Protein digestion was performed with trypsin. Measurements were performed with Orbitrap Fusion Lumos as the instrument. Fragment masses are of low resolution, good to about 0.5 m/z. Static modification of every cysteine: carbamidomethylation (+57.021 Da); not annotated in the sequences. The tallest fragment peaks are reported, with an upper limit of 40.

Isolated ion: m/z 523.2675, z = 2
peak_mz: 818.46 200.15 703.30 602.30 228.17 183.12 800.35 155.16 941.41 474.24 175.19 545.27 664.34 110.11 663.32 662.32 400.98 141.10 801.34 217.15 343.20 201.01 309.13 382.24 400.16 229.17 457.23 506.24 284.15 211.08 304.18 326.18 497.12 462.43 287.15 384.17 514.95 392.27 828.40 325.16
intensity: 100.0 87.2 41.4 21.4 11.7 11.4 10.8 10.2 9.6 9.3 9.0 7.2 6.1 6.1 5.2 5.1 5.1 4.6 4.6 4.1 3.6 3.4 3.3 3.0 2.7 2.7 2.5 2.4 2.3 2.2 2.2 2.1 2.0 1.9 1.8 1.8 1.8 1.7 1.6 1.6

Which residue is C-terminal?
R = arginine.

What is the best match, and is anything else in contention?
ASSPTTGTAPR
Confidence in the match: 99%

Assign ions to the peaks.
b2-H2O+: 141.10
y1+: 175.19
b3-H2O+: 228.17
y3-NH3+: 326.18
b6+: 545.27
y6+ or b7+: 602.30
y7+ or b8+: 703.30
y8+: 800.35
y8+ isotope: 801.34

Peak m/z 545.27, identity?
That peak, m/z 545.27, is b6+: the first 6 residues (ASSPTT), charge 1+.

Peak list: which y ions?
y1 and y8.